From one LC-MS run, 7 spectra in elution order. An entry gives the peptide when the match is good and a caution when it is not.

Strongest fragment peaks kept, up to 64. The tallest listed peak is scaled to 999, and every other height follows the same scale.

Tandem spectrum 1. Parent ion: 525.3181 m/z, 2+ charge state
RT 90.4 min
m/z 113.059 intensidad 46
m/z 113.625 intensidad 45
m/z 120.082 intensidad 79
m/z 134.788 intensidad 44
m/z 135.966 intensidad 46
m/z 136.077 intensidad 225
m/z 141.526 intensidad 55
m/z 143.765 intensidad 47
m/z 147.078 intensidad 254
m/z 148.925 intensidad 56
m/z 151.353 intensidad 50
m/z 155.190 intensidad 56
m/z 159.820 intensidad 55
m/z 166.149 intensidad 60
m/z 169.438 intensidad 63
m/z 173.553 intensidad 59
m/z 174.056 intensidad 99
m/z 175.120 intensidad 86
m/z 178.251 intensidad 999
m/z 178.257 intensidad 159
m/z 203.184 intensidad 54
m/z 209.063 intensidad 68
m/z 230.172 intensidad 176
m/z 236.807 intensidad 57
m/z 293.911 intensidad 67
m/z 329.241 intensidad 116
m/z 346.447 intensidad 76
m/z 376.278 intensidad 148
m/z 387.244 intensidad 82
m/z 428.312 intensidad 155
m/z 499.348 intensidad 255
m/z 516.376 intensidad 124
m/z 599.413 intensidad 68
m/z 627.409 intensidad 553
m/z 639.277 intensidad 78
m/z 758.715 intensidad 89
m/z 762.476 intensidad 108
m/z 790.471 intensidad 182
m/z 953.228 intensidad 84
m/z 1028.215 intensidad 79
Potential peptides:
#1 (tmt)-VVAQYLQ (confident)
Theoretical neutral mass: 1048.6120 Da
Error: +9.2 ppm
Protein: Extracellular solute-binding protein family 5 (Dhaf_3016, B8FZX8)
Position in protein: 404-410
Taxon: Desulfitobacterium hafniense
Assigned peaks: 136.077 is Imm-Y; 147.078 is y(1); 230.172 is whole tag; 329.241 is b(1); 428.312 is b(2); 499.348 is b(3); 599.413 is a(4); 627.409 is b(4); 762.476 is a(5); 790.471 is b(5)

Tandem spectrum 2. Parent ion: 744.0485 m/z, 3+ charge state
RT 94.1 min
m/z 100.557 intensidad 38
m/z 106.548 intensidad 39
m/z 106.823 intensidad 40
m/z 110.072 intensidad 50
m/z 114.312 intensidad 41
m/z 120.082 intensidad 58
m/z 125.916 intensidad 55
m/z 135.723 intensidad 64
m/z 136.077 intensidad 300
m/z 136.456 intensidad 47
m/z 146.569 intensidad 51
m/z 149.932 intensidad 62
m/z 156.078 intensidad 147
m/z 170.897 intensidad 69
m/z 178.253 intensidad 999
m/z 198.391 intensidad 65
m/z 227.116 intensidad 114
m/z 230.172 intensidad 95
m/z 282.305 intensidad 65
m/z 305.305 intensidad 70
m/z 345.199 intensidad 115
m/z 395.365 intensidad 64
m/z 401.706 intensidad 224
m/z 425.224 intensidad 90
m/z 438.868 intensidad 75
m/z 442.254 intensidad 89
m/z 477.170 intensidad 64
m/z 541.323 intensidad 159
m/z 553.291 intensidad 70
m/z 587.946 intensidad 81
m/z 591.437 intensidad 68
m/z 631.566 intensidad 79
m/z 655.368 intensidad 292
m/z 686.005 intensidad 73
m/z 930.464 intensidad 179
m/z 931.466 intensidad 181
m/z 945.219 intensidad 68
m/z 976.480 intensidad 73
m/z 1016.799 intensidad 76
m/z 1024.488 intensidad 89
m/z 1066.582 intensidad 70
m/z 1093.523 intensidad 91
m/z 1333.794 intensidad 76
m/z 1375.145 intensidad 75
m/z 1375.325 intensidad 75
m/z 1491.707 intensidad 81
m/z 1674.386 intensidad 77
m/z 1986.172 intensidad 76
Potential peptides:
#1 (tmt)-DPVNM(ox)AGYVAQNVLTGQAH (fairly confident)
Theoretical neutral mass: 2229.1051 Da
Error: +8.3 ppm
Protein: FAD-dependent pyridine nucleotide-disulphide oxidoreductase (Dhaf_1505, B8FP32)
Position in protein: 435-453
Taxon: Desulfitobacterium hafniense
Assigned peaks: 110.072 is Imm-H; 136.077 is Imm-Y; 156.078 is y(1); 227.116 is y(2); 230.172 is whole tag; 345.199 is b(1); 442.254 is b(2); 541.323 is b(3); 655.368 is b(4); 930.464 is b(7); 931.466 is b(7) isotope; 1093.523 is b(8)

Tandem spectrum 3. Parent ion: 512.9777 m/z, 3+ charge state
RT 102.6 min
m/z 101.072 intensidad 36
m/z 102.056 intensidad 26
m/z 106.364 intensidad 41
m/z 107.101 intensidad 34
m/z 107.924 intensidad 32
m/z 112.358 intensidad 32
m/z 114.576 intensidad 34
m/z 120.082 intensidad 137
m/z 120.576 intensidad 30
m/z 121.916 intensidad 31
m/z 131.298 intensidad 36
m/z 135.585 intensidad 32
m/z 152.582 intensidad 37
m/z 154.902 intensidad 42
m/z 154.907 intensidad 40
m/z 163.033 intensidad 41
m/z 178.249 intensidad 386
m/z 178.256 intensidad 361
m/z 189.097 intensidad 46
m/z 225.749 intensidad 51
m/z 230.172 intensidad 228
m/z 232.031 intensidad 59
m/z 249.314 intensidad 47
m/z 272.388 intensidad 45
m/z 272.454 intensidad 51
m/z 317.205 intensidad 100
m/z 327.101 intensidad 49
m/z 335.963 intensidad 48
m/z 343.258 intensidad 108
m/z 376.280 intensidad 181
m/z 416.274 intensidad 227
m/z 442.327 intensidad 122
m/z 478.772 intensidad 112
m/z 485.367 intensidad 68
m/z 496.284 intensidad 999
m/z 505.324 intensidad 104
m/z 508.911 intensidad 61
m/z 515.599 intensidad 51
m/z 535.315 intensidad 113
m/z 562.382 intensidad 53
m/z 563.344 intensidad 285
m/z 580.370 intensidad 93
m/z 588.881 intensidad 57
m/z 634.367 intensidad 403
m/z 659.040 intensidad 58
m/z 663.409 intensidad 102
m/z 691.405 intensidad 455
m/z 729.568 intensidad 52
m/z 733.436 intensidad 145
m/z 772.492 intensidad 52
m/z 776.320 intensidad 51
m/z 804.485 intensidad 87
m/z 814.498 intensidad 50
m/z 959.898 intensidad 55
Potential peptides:
#1 (tmt)-SVFQLVEEK(tmt) (confident)
Theoretical neutral mass: 1535.8965 Da
Error: +9.6 ppm
Protein: Rubrerythrin (Dhaf_2235, B8FSQ7)
Position in protein: 203-211
Taxon: Desulfitobacterium hafniense
Assigned peaks: 101.072 is Imm-Q; 102.056 is Imm-E; 120.082 is Imm-F; 230.172 is whole tag; 317.205 is b(1); 376.280 is y(1); 416.274 is b(2); 505.324 is y(2); 563.344 is b(3); 634.367 is y(3); 663.409 is a(4); 691.405 is b(4); 733.436 is y(4); 804.485 is b(5)

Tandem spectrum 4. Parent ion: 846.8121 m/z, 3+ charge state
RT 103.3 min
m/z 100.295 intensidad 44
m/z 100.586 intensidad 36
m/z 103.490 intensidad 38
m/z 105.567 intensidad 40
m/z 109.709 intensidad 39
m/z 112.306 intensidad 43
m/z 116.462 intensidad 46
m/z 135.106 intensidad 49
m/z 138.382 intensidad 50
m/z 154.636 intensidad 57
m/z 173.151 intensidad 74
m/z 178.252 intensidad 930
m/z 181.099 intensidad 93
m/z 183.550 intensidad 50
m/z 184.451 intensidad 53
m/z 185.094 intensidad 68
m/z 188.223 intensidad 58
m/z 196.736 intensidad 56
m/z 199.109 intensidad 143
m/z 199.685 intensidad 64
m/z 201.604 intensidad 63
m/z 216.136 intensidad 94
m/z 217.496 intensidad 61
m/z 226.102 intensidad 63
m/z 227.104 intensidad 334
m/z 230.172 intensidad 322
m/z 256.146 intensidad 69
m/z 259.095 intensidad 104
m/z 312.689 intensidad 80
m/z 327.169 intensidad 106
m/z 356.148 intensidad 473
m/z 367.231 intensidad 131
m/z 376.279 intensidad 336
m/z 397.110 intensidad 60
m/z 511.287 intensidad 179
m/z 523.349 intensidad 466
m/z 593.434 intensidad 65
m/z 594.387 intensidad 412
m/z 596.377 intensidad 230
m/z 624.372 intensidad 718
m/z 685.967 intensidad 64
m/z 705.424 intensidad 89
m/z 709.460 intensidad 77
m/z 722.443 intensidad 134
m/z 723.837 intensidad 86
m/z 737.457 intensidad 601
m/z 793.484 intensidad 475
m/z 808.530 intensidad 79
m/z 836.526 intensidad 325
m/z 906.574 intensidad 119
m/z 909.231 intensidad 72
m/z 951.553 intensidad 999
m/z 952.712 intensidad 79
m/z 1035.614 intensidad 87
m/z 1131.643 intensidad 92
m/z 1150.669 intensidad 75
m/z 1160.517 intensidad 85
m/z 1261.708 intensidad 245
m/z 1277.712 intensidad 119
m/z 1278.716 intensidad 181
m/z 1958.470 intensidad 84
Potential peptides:
#1 (tmt)-HSGLIVDPTQPEEIAQAFK(tmt) (confident)
Theoretical neutral mass: 2537.3895 Da
Error: +9.8 ppm
Protein: Glycosyl transferase group 1 (Dhaf_4496, B8FWJ9)
Position in protein: 312-330
Taxon: Desulfitobacterium hafniense
Assigned peaks: 181.099 is int. PT-H2O; 199.109 is int. PT; 227.104 is int. PE; 230.172 is whole tag; 256.146 is b(3) 2+; 259.095 is int. EE; 312.689 is b(4) 2+; 327.169 is int. PTQ; 356.148 is int. PEE; 367.231 is b(1); 376.279 is y(1); 511.287 is b(3); 523.349 is y(2); 594.387 is y(3); 596.377 is a(4); 624.372 is b(4); 705.424 is y(4)-NH3; 709.460 is a(5); 722.443 is y(4); 737.457 is b(5); 793.484 is y(5); 808.530 is a(6); 836.526 is b(6); 906.574 is y(6); 951.553 is b(7); 1035.614 is y(7); 1131.643 is b(9)-H2O; 1261.708 is y(9); 1277.712 is b(10); 1278.716 is b(10) isotope

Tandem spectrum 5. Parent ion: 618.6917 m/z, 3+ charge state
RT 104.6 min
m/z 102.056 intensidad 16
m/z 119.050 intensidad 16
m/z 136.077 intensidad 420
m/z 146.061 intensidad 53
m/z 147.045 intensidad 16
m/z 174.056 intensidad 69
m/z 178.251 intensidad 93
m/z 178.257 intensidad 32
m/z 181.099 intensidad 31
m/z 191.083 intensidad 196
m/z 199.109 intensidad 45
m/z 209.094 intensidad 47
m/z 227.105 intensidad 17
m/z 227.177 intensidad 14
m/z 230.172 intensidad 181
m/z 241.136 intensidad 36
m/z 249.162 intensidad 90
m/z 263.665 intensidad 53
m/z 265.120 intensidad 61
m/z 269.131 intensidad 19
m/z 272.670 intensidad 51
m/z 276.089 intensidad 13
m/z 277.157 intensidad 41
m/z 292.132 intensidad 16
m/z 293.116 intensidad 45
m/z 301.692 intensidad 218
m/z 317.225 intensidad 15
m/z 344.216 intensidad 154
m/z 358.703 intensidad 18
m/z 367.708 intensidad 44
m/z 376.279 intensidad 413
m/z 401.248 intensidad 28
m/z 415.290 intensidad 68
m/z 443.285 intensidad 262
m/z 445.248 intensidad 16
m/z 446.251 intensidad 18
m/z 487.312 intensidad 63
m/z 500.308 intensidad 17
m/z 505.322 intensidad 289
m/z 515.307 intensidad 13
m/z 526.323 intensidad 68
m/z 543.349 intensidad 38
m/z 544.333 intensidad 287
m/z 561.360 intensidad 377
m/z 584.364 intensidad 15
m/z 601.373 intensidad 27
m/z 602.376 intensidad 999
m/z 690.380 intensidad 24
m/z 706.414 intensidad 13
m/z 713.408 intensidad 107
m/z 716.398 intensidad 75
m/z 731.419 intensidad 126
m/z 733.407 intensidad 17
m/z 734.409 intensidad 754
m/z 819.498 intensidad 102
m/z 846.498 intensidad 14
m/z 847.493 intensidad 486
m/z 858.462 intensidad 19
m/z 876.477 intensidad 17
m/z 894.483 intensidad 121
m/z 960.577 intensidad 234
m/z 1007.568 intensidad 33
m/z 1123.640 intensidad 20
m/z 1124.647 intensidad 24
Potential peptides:
#1 (tmt)-NVTW(kyn)ILYEPEK(tmt) (fairly confident)
Theoretical neutral mass: 1853.0340 Da
Error: +10.4 ppm
Protein: Methyltransferase type 11 (Dhaf_0334, B8G0Y2)
Position in protein: 120-130
Taxon: Desulfitobacterium hafniense
Assigned peaks: 102.056 is Imm-E; 136.077 is Imm-Y; 199.109 is int. EP-CO; 209.094 is int. EP-H2O; 227.105 is int. EP; 227.177 is int. IL; 230.172 is whole tag; 249.162 is int. LY-CO; 265.120 is int. YE-CO; 277.157 is int. LY; 292.132 is int. TW(kyn); 293.116 is int. YE; 301.692 is y(3) 2+; 344.216 is b(1); 376.279 is y(1); 415.290 is a(2); 443.285 is b(2); 487.312 is y(2)-H2O; 505.322 is y(2); 526.323 is b(3)-H2O; 544.333 is b(3); 584.364 is y(3)-H2O; 602.376 is y(3); 706.414 is a(4); 713.408 is y(4)-H2O; 716.398 is b(4)-H2O; 731.419 is y(4); 734.409 is b(4); 819.498 is a(5); 847.493 is b(5); 876.477 is y(5)-H2O; 894.483 is y(5); 960.577 is b(6); 1007.568 is y(6); 1123.640 is b(7); 1124.647 is b(7) isotope

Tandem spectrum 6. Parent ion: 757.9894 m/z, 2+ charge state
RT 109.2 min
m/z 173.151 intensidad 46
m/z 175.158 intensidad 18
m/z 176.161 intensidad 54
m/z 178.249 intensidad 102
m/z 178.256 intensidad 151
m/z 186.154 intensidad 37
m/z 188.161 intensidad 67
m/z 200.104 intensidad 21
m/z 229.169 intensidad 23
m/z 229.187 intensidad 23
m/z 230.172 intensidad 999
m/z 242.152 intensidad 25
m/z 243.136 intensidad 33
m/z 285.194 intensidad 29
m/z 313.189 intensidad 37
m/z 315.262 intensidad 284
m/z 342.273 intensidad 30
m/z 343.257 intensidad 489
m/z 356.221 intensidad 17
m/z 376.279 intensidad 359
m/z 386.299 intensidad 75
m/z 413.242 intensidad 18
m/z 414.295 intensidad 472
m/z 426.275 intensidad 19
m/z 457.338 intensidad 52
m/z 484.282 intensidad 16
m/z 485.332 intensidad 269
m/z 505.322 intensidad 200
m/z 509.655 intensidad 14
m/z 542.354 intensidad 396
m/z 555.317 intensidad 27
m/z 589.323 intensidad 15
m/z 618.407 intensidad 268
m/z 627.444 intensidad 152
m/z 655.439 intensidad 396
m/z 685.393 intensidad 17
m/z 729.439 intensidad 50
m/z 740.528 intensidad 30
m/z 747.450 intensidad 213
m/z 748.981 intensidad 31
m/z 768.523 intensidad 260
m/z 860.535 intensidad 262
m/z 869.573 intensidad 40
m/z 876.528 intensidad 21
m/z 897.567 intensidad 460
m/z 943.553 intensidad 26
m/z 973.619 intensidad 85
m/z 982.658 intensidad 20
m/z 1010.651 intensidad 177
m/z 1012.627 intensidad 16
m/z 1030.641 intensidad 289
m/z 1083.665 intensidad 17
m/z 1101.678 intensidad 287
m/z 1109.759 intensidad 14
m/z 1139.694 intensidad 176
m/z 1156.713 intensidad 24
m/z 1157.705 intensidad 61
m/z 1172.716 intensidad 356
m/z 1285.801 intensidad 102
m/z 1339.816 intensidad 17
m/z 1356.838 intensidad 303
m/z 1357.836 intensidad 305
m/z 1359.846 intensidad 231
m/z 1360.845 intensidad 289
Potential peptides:
#1 (tmt)-LAAGLLQ(deam)LEK(tmt) (confident)
Theoretical neutral mass: 1513.9485 Da
Error: +10.4 ppm
Protein: Chemotaxis protein CheA (Dhaf_4155, B8FTS1)
Position in protein: 31-40
Taxon: Desulfitobacterium hafniense
Assigned peaks: 200.104 is int. AAG; 230.172 is whole tag; 242.152 is int. AGL; 243.136 is int. LQ(deam); 313.189 is int. AAGL; 315.262 is a(1); 343.257 is b(1); 356.221 is int. LLQ(deam); 376.279 is y(1); 386.299 is a(2); 413.242 is int. GLLQ(deam); 414.295 is b(2); 457.338 is a(3); 485.332 is b(3); 505.322 is y(2); 542.354 is b(4); 618.407 is y(3); 627.444 is a(5); 655.439 is b(5); 729.439 is y(4)-H2O; 740.528 is a(6); 747.450 is y(4); 748.981 is prec-H2O 2+; 768.523 is b(6); 860.535 is y(5); 869.573 is a(7); 897.567 is b(7); 973.619 is y(6); 982.658 is a(8); 1010.651 is b(8); 1012.627 is y(7)-H2O; 1030.641 is y(7); 1083.665 is y(8)-H2O; 1101.678 is y(8); 1139.694 is b(9); 1172.716 is y(9)

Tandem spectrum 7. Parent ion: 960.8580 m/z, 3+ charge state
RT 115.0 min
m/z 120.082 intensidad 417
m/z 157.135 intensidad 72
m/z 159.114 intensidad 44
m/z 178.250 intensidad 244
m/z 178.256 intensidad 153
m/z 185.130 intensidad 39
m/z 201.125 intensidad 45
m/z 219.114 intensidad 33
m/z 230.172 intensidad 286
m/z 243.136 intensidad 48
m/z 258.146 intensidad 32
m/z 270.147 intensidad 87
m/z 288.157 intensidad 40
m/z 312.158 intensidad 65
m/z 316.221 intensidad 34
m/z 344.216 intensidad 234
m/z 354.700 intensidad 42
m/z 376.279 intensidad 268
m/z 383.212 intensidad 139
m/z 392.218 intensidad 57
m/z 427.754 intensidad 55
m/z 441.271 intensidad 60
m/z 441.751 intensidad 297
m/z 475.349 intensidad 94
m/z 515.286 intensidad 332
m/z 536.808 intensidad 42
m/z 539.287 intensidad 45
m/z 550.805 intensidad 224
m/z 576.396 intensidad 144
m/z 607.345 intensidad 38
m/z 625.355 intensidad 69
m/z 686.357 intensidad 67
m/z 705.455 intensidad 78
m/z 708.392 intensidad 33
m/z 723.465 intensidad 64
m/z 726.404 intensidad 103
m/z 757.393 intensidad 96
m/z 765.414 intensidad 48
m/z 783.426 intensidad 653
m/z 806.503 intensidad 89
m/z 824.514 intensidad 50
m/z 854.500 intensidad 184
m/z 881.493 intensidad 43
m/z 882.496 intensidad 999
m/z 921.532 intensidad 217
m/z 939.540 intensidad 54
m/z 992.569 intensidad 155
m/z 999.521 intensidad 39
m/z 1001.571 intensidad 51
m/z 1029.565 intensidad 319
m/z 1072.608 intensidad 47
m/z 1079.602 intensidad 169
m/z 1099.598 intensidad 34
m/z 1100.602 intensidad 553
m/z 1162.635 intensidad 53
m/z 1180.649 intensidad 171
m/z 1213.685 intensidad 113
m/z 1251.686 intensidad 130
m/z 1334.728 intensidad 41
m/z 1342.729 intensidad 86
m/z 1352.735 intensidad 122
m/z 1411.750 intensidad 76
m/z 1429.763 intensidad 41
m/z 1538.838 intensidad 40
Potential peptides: no reliable match

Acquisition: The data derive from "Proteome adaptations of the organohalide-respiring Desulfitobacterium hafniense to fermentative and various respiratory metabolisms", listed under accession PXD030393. The sample originates from Desulfitobacterium hafniense DCB-2. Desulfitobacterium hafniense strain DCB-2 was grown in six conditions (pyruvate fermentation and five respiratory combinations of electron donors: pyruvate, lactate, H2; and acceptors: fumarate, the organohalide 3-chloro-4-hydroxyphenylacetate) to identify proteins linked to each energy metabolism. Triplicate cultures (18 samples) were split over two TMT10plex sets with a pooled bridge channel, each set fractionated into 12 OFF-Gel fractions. The sample: strain: DCB-2; material: cells; extract: OFF-Gel peptide fraction; fraction: 03. Proteolysis was carried out with trypsin. Fragmentation: HCD; instrument: Orbitrap Fusion Lumos.